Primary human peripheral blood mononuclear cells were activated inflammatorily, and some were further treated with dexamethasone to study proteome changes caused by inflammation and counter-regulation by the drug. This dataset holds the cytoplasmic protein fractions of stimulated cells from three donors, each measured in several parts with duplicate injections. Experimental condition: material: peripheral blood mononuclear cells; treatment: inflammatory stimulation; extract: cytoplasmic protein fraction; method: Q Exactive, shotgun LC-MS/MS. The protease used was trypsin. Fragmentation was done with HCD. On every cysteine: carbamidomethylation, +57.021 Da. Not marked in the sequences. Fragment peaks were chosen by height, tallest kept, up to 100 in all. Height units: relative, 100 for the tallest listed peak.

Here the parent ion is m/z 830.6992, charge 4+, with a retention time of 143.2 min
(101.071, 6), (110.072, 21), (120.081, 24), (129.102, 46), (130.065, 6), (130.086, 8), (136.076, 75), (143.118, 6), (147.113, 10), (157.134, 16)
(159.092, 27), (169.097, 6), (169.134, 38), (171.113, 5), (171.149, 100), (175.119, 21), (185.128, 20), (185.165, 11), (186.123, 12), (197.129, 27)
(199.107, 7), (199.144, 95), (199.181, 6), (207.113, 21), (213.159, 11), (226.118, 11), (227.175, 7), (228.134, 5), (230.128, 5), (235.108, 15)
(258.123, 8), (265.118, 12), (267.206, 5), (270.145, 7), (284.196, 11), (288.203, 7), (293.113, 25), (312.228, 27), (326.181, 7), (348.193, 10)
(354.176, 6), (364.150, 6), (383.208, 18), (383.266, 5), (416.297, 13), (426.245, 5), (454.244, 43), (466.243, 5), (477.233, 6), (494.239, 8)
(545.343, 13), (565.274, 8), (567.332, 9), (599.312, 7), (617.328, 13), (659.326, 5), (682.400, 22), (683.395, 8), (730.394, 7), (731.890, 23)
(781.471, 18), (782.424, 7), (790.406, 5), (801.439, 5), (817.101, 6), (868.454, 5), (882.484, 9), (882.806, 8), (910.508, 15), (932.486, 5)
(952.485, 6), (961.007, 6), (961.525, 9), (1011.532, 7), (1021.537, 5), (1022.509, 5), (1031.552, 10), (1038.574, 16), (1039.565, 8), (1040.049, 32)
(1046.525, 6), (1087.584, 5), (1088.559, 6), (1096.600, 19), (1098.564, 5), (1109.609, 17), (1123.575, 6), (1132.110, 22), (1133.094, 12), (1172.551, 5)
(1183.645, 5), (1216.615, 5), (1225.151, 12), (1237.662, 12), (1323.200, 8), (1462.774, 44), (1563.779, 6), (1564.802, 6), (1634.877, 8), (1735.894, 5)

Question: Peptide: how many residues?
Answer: It has 30 residues.

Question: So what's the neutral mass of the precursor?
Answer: The value is 3318.768 Da, the product of (m/z − 1.00728) and 4.

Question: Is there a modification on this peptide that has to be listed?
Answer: Modifications to report: none.

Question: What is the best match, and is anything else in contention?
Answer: {"VVLAYEPVWAIGTGKTATPQQAQEVHEKLR": "99%"}

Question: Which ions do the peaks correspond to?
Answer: 101.071 -> imm Q | 110.072 -> imm H | 136.076 -> imm Y | 143.118 -> internal IG-CO | 157.134 -> internal LA-CO | 159.092 -> imm W | 169.134 -> internal PV-CO | 171.113 -> internal IG | 171.149 -> a2 | 175.119 -> y1 | 185.128 -> internal LA | 185.165 -> internal VL-CO | 186.123 -> internal GK | 197.129 -> internal PV | 199.107 -> internal TP | 199.144 -> b2 | 207.113 -> internal AY-CO | 213.159 -> internal VL | 226.118 -> internal PQ | 228.134 -> y5+++ | 230.128 -> internal WA-CO | 235.108 -> internal AY | 258.123 -> internal WA | 265.118 -> internal YE-CO | 270.145 -> internal ATP | 284.196 -> internal VLA | 288.203 -> y2 | 293.113 -> internal YE | 312.228 -> b3 | 348.193 -> internal LAY | 354.176 -> internal PQQ | 364.150 -> internal AYE | 383.208 -> internal PVW | 383.266 -> b4 | 416.297 -> y3 | 454.244 -> internal PVWA | 477.233 -> internal LAYE | 494.239 -> internal QEVH | 545.343 -> y4 | 567.332 -> internal PVWAI | 682.400 -> y5 | 731.890 -> y12++ | 781.471 -> y6 | 782.424 -> y13++ | 817.101 -> y22+++ | 868.454 -> y15++ | 882.484 -> y24+++ | 910.508 -> y7 | 961.007 -> y17++ | 1011.532 -> y18++ | 1021.537 -> y8-NH3 | 1038.574 -> y8 | 1039.565 -> b9-H2O | 1040.049 -> y19++ | 1087.584 -> y20-H2O++ | 1096.600 -> y20++ | 1109.609 -> y9 | 1132.110 -> y21++ | 1133.094 -> b22-NH3++ | 1225.151 -> y22++ | 1237.662 -> y10 | 1323.200 -> y24++ | 1462.774 -> y12 | 1634.877 -> y14 | 1735.894 -> y15